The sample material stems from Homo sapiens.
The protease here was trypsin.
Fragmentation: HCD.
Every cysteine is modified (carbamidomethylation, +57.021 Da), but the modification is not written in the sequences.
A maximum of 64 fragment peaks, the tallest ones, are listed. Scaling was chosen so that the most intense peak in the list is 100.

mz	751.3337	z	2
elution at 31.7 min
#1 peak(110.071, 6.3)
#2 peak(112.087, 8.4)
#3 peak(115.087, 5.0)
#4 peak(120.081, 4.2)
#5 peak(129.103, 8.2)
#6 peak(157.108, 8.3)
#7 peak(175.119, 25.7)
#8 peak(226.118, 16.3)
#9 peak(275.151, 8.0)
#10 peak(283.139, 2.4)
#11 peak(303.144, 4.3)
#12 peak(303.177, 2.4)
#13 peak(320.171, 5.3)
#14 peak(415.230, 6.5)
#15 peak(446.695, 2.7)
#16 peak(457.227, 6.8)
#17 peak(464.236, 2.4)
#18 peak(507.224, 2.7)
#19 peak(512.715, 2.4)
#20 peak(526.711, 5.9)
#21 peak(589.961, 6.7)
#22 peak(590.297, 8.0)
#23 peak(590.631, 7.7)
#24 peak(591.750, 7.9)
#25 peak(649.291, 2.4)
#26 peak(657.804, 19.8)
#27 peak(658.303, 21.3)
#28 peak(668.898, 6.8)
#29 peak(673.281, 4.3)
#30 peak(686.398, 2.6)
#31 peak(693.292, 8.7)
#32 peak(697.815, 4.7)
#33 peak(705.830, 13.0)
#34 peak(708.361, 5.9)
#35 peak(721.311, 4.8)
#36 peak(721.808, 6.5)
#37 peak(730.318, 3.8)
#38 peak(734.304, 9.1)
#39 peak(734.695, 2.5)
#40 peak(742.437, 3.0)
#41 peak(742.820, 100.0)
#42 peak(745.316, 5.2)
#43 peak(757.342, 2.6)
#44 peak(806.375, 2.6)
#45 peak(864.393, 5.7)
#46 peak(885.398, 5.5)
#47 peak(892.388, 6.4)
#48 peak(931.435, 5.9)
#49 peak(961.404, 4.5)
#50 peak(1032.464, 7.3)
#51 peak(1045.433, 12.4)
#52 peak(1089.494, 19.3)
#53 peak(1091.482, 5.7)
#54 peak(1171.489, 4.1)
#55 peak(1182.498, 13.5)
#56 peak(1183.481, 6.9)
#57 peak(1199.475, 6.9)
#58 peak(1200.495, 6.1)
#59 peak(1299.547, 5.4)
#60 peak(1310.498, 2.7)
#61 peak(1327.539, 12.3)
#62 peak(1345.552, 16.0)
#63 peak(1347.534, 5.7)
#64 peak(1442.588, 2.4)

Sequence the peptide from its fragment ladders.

The neutral mass of the precursor (m/z 751.3337, 2+) is 1500.653 Da.

y ions in order from the C-terminus, measured from water plus a proton (19.018):
y1 175.119: +156.101 = R
y2 303.177: +128.058 = Q
y ion 757.342: +454.165 = a gap of unknown composition
y ion 885.398: +128.056 = Q
y ion 1045.433: +160.035 = C(+57.02)
y ion 1182.498: +137.065 = H
y ion 1345.552: +163.054 = Y
Last y ion to MH+: 156.11 = R

b-ion ladder, read starting at the N-terminus, from a single proton (1.007):
b2 320.171: +319.164 = tentatively R + Y, order unknown
b3 457.227: +137.056 = H
b5 745.316: +288.089 = tentatively C(+57.02) + Q, order unknown
b6 892.388: +147.072 = F
b8 1199.475: +307.087 = tentatively C(+57.02) + F, order unknown
b9 1327.539: +128.064 = Q
From the final b ion to the full peptide (MH+, water subtracted): 156.11 = R

Reading, N- to C-terminus: RYHCQF[307.087 Da]QR (unresolved stretches are given as masses).

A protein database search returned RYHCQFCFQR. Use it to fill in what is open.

C[Carbamidomethyl]F accounts for the 307.087 gap (calc. 307.099).
The whole peptide comes to 1500.650 Da, against 1500.653 measured.

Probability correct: 0.99
Assignments:
precursor-NH3 2+: 742.820
y1: 175.119
y9: 1345.552
y8: 1182.498
y7: 1045.433
b9: 1327.539
R-NH3 immonium: 112.087
y1-H2O: 157.108
y8 2+: 591.750
b8: 1199.475
b3: 457.227
b6: 892.388
H immonium: 110.071
b7 2+: 526.711
a6: 864.393
y6: 885.398
a9: 1299.547
b2: 320.171
b5: 745.316
y9 2+: 673.281
b2-NH3: 303.144
F immonium: 120.081
a8: 1171.489
b6 2+: 446.695
b9-NH3: 1310.498
y5: 757.342
y2: 303.177